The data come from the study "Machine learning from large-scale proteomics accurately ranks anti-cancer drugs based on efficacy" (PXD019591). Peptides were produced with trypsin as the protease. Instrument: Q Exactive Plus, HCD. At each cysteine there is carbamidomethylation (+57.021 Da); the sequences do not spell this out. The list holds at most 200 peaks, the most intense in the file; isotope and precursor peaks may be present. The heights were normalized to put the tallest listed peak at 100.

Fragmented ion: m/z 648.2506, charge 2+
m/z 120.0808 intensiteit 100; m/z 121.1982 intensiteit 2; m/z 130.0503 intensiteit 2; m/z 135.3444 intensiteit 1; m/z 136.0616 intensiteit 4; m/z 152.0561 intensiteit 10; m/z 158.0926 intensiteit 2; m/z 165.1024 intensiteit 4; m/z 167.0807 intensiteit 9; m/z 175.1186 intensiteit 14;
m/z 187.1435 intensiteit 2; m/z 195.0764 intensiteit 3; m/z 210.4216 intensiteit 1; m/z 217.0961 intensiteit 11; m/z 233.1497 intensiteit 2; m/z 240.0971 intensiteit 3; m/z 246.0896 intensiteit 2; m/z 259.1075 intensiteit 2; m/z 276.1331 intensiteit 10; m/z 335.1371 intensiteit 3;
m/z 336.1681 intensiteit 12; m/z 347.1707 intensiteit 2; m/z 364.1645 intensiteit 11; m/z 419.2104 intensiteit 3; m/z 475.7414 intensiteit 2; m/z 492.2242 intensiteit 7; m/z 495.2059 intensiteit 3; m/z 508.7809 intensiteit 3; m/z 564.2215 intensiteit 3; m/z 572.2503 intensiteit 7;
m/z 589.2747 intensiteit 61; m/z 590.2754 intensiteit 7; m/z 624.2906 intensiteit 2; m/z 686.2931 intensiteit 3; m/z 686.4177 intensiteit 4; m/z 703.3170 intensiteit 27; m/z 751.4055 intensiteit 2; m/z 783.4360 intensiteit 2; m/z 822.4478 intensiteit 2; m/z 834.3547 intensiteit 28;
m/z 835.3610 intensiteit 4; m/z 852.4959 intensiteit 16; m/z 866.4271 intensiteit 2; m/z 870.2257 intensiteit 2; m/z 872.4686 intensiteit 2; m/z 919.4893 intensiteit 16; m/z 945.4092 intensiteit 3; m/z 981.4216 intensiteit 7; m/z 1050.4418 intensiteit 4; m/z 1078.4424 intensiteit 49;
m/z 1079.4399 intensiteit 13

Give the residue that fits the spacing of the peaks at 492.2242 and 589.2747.
For a gap of 97.0505, the match is proline (P), with residue mass 97.0528.

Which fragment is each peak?
y1 at 175.12, y4 at 492.22, y5 at 589.27, y6 at 703.32, y7 at 834.35, y8 at 981.42, y1-NH3 at 158.09, y5-NH3 at 572.25, y6-NH3 at 686.29, y9-H3PO4 at 1050.44, b2-H3PO4 at 217.10, b3-H3PO4 at 364.16, b4-H3PO4 at 495.21, int(MN) at 246.09, immonium F at 120.08, y5 iso1 at 590.28, y7 iso1 at 835.36

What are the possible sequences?
FS[+79.9663]FMNPGMER (99%)